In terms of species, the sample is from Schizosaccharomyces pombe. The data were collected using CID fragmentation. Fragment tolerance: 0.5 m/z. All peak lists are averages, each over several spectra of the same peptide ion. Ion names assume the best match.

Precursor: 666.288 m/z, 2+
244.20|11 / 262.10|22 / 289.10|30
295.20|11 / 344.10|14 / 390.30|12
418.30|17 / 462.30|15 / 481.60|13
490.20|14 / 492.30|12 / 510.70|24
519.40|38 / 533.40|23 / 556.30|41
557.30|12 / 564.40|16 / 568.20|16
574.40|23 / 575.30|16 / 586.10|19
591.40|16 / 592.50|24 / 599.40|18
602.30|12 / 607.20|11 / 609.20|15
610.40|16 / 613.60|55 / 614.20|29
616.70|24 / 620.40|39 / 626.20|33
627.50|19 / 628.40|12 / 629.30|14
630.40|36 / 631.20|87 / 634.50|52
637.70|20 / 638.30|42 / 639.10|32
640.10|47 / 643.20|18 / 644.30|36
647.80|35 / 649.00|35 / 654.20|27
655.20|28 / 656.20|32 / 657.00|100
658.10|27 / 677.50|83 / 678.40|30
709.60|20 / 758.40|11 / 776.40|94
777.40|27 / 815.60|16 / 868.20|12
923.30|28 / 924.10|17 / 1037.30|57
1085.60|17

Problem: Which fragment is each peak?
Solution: 289.10 is y2 +NR, 418.30 is y3 +E, 533.40 is y4 +D, 620.40 is y5 +S, 677.50 is y6 +G, 776.40 is y7 +V, 923.30 is y8 +M(ox), 462.30 is y8^2, 1037.30 is y9 +N, 519.40 is y9^2, 295.20 is b2 +FF, 556.30 is b4 +NM(ox), 655.20 is b5 +V, 657.00 is parent-18^2, 557.30 is b4 M+1, 678.40 is y6 M+1, 777.40 is y7 M+1

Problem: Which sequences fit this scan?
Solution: FFNM(ox)VGSDENR 99%

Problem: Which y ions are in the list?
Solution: y2, y3, y4, y5, y6, y7, y8 and y9.

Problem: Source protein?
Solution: ADP-ribosylation factor guanine nucleotide-exchange factor sec72 (sec72, Q9P7V5), residues 1222 to 1232.